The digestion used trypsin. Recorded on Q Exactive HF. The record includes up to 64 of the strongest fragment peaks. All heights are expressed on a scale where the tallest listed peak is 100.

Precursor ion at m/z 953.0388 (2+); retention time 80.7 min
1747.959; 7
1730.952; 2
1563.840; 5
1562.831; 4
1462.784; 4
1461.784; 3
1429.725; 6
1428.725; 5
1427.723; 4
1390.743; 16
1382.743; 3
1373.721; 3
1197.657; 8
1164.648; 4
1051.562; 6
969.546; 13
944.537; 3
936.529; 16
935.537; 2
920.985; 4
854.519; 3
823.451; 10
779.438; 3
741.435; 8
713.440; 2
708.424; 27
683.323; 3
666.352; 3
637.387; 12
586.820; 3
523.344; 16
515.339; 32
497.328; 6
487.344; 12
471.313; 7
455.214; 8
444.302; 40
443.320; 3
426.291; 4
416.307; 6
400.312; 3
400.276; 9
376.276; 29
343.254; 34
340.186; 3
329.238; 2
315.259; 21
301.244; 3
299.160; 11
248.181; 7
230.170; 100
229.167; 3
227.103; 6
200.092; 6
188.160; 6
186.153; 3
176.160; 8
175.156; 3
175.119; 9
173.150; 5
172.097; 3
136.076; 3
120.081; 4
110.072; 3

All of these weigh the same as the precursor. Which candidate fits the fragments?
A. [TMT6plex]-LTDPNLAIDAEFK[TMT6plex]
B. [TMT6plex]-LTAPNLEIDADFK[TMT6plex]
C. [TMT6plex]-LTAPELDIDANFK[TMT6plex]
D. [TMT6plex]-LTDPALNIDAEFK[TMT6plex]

Answer: C

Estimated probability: 99%
Explained peaks: 230.170 = cleaved tag | 444.302 = b2 | 343.254 = b1 | 515.339 = b3 | 376.276 = y1 | 708.424 = y4 | 315.259 = a1 | 523.344 = y2 | 936.529 = y6 | 1390.743 = y10 | 969.546 = b7 | 487.344 = a3 | 637.387 = y3 | 823.451 = y5 | 455.214 = int. PELD | 1197.657 = b9 | 741.435 = b5 | 227.103 = int. PE | 1051.562 = y7 | 416.307 = a2 | 497.328 = b3-H2O | 1563.840 = y12 iso1 | 1562.831 = y12 | 120.081 = imm. F | 1164.648 = y8 | 1462.784 = y11 iso1 | 426.291 = b2-H2O | 340.186 = int. PEL | 854.519 = b6 | 1382.743 = b11 | 1461.784 = y11 | 683.323 = int. PELDID | 1373.721 = y10-NH3 | 713.440 = a5